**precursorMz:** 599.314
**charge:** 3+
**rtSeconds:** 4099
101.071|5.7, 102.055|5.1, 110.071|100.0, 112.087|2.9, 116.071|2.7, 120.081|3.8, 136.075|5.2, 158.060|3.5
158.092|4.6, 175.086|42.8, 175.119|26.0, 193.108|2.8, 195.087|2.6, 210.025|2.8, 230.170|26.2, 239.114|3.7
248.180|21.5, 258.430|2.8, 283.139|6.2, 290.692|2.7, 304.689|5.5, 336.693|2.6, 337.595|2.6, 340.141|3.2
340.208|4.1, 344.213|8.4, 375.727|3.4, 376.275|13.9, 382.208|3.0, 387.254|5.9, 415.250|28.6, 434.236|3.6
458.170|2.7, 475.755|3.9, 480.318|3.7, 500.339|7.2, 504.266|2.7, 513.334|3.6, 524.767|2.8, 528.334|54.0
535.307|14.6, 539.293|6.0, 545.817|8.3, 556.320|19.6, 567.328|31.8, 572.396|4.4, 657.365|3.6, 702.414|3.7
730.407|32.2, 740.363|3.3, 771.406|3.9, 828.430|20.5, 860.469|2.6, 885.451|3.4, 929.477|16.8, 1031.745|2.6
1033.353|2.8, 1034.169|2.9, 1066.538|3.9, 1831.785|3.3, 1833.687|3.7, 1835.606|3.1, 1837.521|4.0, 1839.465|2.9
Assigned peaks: 175.119 -> y_1, 556.320 -> y_5, 657.365 -> y_6, 771.406 -> y_7, 828.430 -> y_8, 929.477 -> y_9, 1066.538 -> y_10, 344.213 -> b_1, 415.250 -> b_2, 528.334 -> b_3, 730.407 -> b_4, 434.236 -> b_5++, 158.092 -> y_1-NH3, 539.293 -> y_5-NH3, 524.767 -> y_10-H2O++, 475.755 -> b_6-H2O++, 504.266 -> b_7-H2O++, 387.254 -> a_2, 500.339 -> a_3, 702.414 -> a_4, 239.114 -> int HT, 283.139 -> int PGQ, 340.141 -> int W(ox)H, 382.208 -> int PGQV, 101.071 -> imm(Q), 110.071 -> imm(H), 112.087 -> imm(R-NH3), 230.170 -> tag ion
Interpretation: (tmt)-NALW(ox)HTGNTPGQVR
Certainty: very likely, 90%
Next best: -
Modified residues: a TMT 6/10/11-plex tag on the N-terminus and oxidation on W4 | Formula: C75[13C]4H123N24[15N]O23 | Intensity explained: 64% | Precursor neutral mass: 1794.920 Da | Stretches of unproven order: P10-V13

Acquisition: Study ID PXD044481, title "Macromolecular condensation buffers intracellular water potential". The sample analysed here came from Mus musculus. Digested with trypsin. Fragmentation by HCD; spectra measured on Q Exactive.